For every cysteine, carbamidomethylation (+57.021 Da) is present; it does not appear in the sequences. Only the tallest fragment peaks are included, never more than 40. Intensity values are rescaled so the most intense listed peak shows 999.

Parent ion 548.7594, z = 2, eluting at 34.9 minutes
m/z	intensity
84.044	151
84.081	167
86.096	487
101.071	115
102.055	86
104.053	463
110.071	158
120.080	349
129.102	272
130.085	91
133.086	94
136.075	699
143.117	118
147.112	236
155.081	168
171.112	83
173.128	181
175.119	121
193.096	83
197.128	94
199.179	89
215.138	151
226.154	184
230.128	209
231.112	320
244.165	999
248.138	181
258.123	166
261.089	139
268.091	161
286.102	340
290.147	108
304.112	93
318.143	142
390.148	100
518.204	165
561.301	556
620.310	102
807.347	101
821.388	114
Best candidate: QFMEPGYPK (prob. 0.99)
Modifications: none | Molecular formula: C51H73N11O14S | Precursor error: -1.5 ppm | Bonds covered: 4 of 8 | Source protein: Neutrophil collagenase (MMP8, P22894) | Residues: 403-411 | Organism: Homo sapiens | Residues the ladder does not order: Q1-F2, M3-E4, P5-Y7
Assigned peaks:
  147.112 y1
  244.165 y2
  561.301 y5
  821.388 y7
  129.102 y1-H2O
  130.085 y1-NH3
  226.154 y2-H2O
  258.123 b2-H2O
  390.148 b3-NH3
  518.204 b4-H2O
  101.071 a1
  248.138 a2
  155.081 int PG
  261.089 int ME
  318.143 int PGY
  84.044 E-H2O immonium
  84.081 K-NH3 immonium
  102.055 E immonium
  104.053 M immonium
  120.080 F immonium
  136.075 Y immonium

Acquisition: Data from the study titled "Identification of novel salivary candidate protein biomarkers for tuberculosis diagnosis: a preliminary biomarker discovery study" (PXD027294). The sample was sourced from Homo sapiens. Sample conditions: material: saliva. Enzyme used for proteolysis: trypsin. The peptide ions were fragmented by HCD; the mass spectrometer was Q Exactive.